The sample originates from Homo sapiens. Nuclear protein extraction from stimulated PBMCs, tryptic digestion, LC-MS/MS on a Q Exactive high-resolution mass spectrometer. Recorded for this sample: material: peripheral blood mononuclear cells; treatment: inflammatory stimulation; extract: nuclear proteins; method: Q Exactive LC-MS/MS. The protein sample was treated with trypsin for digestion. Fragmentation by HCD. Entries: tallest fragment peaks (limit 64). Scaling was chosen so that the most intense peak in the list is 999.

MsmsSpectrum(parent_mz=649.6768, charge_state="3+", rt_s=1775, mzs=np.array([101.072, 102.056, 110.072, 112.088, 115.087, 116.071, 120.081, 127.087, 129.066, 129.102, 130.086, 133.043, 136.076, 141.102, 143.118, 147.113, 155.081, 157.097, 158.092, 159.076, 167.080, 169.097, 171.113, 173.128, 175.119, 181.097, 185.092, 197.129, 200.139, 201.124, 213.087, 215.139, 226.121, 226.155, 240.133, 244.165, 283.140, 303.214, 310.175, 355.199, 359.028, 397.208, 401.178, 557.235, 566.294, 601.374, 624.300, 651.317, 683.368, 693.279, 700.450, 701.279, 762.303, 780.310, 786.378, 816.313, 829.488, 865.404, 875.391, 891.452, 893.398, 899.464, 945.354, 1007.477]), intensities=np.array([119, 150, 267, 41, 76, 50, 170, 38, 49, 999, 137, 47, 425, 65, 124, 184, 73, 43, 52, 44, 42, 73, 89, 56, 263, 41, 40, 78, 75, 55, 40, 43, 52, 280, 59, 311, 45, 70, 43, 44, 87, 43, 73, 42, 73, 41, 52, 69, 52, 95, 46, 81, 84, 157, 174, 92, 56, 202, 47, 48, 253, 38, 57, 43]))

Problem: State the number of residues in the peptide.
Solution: 17 residues.

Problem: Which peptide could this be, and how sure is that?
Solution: REDYESLPKEVASAKPK
Chance of being right: 99%

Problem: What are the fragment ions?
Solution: 129.102 = y1-18, 136.076 = imm(Y), 244.165 = y2, 226.155 = y2-18, 893.398 = b7, 865.404 = a7, 147.113 = y1, 780.310 = b6, 102.056 = imm(E), 130.086 = y1-17, 693.279 = b5, 762.303 = b6-18, 401.178 = b3, 829.488 = y8, 624.300 = b10(2+), 875.391 = b7-18, 355.199 = int(PKE), 601.374 = y6, 112.088 = imm(R-17)

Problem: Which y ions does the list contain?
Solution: y1, y2, y6 and y8.

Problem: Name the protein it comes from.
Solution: Deoxynucleoside triphosphate triphosphohydrolase SAMHD1 (SAMHD1, Q9Y3Z3), residues 470 to 486.

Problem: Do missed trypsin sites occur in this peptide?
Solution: Cleavage was missed after R1 and K9, for a total of 2.